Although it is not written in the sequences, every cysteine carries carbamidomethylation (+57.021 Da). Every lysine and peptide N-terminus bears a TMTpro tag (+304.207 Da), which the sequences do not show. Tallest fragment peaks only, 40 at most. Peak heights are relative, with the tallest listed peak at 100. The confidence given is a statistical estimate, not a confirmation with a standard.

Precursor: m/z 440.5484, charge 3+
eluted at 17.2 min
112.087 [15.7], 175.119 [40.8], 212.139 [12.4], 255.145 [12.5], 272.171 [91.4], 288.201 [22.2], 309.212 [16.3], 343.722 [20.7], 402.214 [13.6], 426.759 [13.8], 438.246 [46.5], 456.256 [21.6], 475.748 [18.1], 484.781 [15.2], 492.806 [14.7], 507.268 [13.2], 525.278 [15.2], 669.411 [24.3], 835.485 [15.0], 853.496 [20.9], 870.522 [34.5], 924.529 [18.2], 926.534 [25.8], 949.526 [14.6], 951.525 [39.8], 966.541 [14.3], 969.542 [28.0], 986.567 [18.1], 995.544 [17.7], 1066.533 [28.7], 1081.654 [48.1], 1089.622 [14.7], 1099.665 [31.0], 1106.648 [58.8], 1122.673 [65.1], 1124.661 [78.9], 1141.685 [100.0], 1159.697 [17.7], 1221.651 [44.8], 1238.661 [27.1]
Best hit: RRS(+79.97)PS(+79.97)PR (99%)
Formula: C42[13C]7H89N17[15N]2O19P2 | Calculated monoisotopic mass: 1318.6233 Da | Error: +0.1 ppm | Explained intensity: 22% | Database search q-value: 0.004 | Stretches of unproven order: R1-R2, S3-S5
Labelled peaks: 175.119 [y(1)+ +R], 272.171 [y(2)+ +P], 309.212 [b(2)++ +RR], 255.145 [y(2)-NH3+], 438.246 [y(4)-H3PO4+], 343.722 [b(3)-H3PO4++], 475.748 [b(5)-H3PO4++], 112.087 [immonium R-NH3]

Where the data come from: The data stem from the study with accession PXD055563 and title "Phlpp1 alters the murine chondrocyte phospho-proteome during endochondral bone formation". Sample from Mus musculus. The sample: material: chondrocytes; extract: phosphopeptide enriched (Fe-NTA); fraction: 09. The proteins were cleaved with trypsin. Instrument of acquisition: Orbitrap Fusion Lumos.